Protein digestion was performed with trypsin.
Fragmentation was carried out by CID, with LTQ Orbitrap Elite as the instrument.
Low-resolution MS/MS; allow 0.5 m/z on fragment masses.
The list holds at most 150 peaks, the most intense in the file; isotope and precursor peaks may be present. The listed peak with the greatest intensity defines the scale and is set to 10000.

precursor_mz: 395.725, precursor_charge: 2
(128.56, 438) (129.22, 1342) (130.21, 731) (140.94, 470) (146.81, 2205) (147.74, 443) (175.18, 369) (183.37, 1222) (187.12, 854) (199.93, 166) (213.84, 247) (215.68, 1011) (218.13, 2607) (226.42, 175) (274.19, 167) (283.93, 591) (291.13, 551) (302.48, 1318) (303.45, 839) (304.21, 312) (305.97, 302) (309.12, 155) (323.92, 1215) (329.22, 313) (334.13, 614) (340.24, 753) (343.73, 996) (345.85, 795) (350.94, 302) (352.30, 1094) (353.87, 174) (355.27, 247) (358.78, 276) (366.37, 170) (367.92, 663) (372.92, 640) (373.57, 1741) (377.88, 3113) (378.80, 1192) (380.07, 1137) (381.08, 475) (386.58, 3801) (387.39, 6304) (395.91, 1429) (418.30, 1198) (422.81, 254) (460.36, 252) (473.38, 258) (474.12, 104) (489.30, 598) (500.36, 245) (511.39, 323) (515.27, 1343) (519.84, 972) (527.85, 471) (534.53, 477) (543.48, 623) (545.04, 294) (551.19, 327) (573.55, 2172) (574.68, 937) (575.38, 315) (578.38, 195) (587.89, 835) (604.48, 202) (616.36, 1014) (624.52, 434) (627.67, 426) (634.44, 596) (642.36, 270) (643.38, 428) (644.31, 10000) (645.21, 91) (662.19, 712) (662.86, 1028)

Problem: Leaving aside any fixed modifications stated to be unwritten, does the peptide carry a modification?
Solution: None.

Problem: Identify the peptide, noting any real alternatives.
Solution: RSESLAK, fairly confident, 85%

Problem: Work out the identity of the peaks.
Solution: 218.13 y2 | 418.30 y4 | 634.44 y6 | 460.36 b4 | 644.31 b6 | 355.27 b3-H2O | 129.22 a1 or y1-H2O | 616.36 y6-H2O or a6 | 386.58 p-H2O²⁺ | 645.21 b6 13C